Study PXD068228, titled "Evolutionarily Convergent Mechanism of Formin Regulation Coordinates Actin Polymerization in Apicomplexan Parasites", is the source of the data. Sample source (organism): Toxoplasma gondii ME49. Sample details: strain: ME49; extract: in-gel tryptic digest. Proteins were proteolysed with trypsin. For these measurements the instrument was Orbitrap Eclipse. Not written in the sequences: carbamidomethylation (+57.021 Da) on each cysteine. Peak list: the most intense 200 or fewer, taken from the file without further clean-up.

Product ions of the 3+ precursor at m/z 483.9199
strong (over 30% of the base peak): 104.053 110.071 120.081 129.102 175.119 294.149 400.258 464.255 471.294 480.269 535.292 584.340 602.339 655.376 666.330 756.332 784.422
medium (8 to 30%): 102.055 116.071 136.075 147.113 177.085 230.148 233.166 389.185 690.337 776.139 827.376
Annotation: 464.255 = y4 | 535.292 = y5 | 784.422 = b7 | 584.340 = b5 | 666.330 = y6 | 294.149 = y2 | 471.294 = y5-CH4SO | 400.258 = y4-CH4SO | 129.102 = y1-H2O | 104.053 = imm. M | 655.376 = b6 | 230.148 = y2-CH4SO | 389.185 = y7-H2O²⁺ | 147.113 = y1 | 102.055 = imm. E
Ranked matches:
* KLVQDAEMAGIM[+15.9949]K, almost certain
Mods: oxidation on M12 | Matched intensity: 67% | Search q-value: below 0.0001 | Organism: Toxoplasma gondii | Observed mass: 1448.738 Da | Stretches of unproven order: K1-D5, G10-I11